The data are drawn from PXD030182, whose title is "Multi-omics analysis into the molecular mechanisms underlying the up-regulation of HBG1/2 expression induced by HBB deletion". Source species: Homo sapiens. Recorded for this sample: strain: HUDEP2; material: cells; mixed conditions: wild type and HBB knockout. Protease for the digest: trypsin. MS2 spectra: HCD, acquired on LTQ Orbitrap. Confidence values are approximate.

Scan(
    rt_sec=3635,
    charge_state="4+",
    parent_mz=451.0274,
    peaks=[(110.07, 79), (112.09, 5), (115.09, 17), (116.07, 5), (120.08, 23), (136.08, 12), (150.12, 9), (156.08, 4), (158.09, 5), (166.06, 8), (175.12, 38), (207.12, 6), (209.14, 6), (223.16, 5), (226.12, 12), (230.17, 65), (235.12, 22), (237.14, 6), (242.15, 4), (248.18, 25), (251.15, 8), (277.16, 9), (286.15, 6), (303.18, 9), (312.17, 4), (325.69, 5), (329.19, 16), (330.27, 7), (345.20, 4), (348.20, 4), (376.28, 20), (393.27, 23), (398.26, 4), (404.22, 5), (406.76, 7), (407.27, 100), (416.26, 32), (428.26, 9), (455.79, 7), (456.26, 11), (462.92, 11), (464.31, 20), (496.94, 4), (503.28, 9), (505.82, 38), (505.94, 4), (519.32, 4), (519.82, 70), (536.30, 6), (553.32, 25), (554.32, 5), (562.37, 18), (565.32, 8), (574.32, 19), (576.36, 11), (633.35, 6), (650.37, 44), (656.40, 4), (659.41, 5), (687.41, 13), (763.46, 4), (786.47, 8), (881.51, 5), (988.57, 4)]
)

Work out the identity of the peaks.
{"y1 +R": 175.12, "y2 +Q": 303.18, "y3 +L": 416.26, "y4 +H": 553.32, "y4++": 277.16, "y5 +P": 650.37, "y5++": 325.69, "y6 +L": 763.46, "y8 +PQ": 988.57, "b2 +[+229.1629]-PE": 456.26, "b3++ +K[+229.1629]": 407.27, "b4++ +P": 455.79, "b5++ +Q": 519.82, "b6++ +L": 576.36, "y1-NH3": 158.09, "y2-NH3": 286.15, "y4-NH3": 536.30, "y5-NH3": 633.35, "b3-H2O++": 398.26, "PH-CO internal": 207.12, "HL-CO internal": 223.16, "PQ internal": 226.12, "PH internal": 235.12, "QL internal": 242.15, "HL internal": 251.15, "LPH internal": 348.20, "H immonium": 110.07, "R-NH3 immonium": 112.09, "intact tag": 230.17}

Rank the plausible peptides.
{"[+229.1629]-PEK[+229.1629]PQLPHLQR": 0.99}